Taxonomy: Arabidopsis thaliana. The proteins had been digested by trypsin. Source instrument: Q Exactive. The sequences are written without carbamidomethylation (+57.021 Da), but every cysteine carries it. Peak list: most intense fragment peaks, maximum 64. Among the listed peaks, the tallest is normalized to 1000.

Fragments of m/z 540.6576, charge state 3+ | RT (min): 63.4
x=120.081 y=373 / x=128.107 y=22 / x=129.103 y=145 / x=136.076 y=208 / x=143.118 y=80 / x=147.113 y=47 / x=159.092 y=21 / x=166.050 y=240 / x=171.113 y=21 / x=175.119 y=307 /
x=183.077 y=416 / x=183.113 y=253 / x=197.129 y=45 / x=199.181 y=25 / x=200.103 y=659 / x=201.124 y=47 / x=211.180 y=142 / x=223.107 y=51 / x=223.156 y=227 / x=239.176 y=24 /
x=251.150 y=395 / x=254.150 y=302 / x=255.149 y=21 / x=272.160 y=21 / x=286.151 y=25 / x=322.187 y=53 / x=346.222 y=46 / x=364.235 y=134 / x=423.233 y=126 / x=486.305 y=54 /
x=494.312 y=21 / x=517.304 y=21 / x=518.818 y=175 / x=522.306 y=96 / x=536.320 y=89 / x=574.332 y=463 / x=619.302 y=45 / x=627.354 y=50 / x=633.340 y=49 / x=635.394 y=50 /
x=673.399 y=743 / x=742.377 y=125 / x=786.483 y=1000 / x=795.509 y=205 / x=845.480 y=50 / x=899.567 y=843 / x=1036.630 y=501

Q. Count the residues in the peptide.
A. 15 residues in total.

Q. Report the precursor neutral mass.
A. A neutral mass of 1618.951 Da follows from (m/z − 1.00728) × 3.

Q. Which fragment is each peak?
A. 175.12 y1+, 517.30 y4+, 574.33 y5+, 673.40 y6+, 786.48 y7+, 899.57 y8+, 1036.63 y9+, 518.82 y9++, 200.10 b2+, 286.15 y2-NH3+, 183.08 b2-NH3+, 183.11 int(VT-H2O), 201.12 int(VT), 223.16 int(IH-CO), 251.15 int(IH), 254.15 int(VTA-H2O), 272.16 int(VTA), 322.19 int(AIH), 364.24 int(IHL), 423.23 int(TAIH)

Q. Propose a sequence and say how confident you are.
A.
1) AQVTAIHLIVGTLQR (confident, 99%)

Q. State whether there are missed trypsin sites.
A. Missed cleavages: none.

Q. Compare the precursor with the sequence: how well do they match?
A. The calculated value is m/z 540.6579, and the resulting error is -0.6 ppm.